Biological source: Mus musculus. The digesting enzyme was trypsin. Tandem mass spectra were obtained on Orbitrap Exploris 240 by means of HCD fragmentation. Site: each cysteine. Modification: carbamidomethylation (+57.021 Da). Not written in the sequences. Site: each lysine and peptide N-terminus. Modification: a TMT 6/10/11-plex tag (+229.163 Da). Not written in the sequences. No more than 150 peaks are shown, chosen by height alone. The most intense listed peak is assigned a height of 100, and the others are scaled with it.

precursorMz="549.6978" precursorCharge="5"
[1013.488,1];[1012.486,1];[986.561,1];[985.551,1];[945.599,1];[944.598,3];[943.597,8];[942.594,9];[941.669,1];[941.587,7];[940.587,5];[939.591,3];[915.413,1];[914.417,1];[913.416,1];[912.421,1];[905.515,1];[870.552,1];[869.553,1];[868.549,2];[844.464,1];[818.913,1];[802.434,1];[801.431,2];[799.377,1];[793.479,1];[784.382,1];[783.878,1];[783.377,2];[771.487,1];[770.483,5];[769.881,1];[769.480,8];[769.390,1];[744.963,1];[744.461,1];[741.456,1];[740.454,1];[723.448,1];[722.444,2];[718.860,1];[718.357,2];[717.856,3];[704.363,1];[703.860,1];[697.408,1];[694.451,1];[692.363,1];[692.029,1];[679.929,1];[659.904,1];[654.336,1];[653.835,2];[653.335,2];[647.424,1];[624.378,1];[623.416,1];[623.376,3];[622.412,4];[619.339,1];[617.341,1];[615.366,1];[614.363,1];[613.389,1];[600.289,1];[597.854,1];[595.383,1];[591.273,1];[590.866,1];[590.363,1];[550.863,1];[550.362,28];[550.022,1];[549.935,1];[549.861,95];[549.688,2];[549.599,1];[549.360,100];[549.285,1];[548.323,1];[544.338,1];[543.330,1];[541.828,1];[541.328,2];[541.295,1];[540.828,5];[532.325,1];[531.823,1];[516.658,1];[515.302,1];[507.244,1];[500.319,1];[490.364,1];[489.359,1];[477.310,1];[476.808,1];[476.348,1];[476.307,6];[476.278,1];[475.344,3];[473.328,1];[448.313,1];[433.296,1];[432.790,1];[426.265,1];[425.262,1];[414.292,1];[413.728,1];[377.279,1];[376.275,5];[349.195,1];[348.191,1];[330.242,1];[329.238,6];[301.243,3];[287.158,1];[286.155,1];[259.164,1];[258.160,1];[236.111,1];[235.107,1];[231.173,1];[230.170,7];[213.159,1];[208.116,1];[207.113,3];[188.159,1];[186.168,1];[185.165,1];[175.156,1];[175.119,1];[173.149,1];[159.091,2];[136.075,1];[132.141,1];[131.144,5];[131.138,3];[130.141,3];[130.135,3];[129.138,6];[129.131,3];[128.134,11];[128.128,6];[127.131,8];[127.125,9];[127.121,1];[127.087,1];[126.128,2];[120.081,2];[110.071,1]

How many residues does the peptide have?
Its length is 17 residues.

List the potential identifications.
LAEQAERYDEMVESMKK, probability 99%

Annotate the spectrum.
126.128 = reporter ion | 127.121 = reporter ion | 127.125 = reporter ion | 127.131 = reporter ion | 128.128 = reporter ion | 128.134 = reporter ion | 129.131 = reporter ion | 129.138 = reporter ion | 130.135 = reporter ion | 130.141 = reporter ion | 131.138 = reporter ion | 131.144 = reporter ion | 132.141 = reporter ion iso1 | 136.075 = Y immonium | 230.170 = whole tag | 231.173 = whole tag iso1 | 376.275 = y1 | 377.279 = y1 iso1 | 414.292 = b2 | 432.790 = y3^2 | 433.296 = y3^2 iso1 | 476.307 = y4^2 | 476.808 = y4^2 iso1 | 477.310 = y4^2 iso2 | 531.823 = y5-18^2 | 532.325 = y5-18^2 iso1 | 540.828 = y5^2 | 541.328 = y5^2 iso1 | 541.828 = y5^2 iso2 | 543.330 = b3 | 544.338 = b3 iso1 | 590.363 = y6^2 | 590.866 = y6^2 iso1 | 653.335 = b9^2 | 653.835 = b9^2 iso1 | 654.336 = b9^2 iso2 | 692.029 = y13^3 | 692.363 = y13^3 iso1 | 717.856 = b10^2 | 718.357 = b10^2 iso1 | 718.860 = b10^2 iso2 | 783.377 = b11^2 | 783.878 = b11^2 iso1 | 784.382 = b11^2 iso2

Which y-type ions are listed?
y1, y3, y4, y5, y6 and y13.

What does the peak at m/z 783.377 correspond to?
What appears at m/z 783.377 is b11^2, namely the first 11 residues (LAEQAERYDEM), charge 2+.